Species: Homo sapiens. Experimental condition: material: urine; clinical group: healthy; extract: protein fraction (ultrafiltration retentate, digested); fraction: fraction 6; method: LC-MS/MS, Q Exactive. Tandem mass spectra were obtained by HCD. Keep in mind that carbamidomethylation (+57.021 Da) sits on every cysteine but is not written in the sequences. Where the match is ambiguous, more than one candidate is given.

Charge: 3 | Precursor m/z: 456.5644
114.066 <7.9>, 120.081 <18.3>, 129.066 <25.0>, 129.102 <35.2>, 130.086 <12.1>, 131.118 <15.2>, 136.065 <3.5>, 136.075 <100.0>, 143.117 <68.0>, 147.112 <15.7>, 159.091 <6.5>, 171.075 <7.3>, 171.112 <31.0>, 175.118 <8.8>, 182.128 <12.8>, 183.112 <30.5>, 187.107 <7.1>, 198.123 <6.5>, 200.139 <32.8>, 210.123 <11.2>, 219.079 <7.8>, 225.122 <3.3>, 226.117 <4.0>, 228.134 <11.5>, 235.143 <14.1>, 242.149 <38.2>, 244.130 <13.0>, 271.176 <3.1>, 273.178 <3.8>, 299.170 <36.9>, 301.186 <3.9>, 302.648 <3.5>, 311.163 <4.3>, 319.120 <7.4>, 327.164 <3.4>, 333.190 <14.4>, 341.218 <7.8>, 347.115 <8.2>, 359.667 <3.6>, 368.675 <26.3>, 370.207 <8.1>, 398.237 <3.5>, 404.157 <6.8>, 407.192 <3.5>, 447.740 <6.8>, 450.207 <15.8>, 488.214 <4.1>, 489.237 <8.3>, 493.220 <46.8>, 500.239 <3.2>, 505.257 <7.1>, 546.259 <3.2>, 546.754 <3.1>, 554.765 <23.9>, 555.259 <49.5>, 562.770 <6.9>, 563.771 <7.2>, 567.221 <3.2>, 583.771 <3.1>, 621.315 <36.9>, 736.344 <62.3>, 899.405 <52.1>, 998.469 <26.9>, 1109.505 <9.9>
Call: AGLQVYN[Deamidated]KCWK
Reliability: firm
Next best: none
Modifications: deamidation on N7 | Precursor error: +0.7 ppm | Share of listed intensity explained: 77% | Cleavages seen: 9 of 10 | From protein: CD59 glycoprotein (CD59, P13987) | Taxon: Homo sapiens | Order not fixed by the main ion series: A1-G2
Ions assigned: 136.075: imm(Y), 143.117: internal-GL-CO, 736.344: y5, 899.405: y6, 555.259: y8-NH3 2+, 493.220: y3, 242.149: b3, 299.170: internal-GLQ, 621.315: y4, 129.102: y1-H2O, 200.139: internal-QV-CO, 171.112: internal-GL, 998.469: y7, 368.675: y5 2+, 129.066: b2, 450.207: y6 2+, 147.112: y1, 333.190: y2, 244.130: internal-N[Deamidated]K, 130.086: y1-NH3, 228.134: internal-QV, 1109.505: y8-NH3, 347.115: internal-CW, 370.207: b4, 341.218: internal-LQV, 319.120: internal-CW-CO, 563.771: y8 2+, 404.157: internal-N[Deamidated]KC, 159.091: imm(W), 311.163: y4 2+, 302.648: y4-NH3 2+, 398.237: internal-GLQV, 407.192: internal-YN[Deamidated]K, 567.221: internal-YN[Deamidated]KC